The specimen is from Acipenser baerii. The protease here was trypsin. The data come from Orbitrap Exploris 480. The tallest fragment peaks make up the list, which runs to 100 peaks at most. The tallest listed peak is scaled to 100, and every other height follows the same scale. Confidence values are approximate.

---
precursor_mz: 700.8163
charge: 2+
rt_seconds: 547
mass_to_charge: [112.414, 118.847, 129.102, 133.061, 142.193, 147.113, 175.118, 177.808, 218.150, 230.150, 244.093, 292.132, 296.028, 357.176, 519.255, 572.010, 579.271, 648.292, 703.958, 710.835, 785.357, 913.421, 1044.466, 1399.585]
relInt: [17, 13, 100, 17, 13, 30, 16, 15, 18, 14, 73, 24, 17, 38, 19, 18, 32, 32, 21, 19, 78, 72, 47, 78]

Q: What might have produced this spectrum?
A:
1. DQLMQHEESQR	99%

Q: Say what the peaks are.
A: 175.118 [y1]; 244.093 [b2]; 357.176 [b3]; 519.255 [y4]; 579.271 [y9++]; 648.292 [y5]; 785.357 [y6]; 913.421 [y7]; 1044.466 [y8]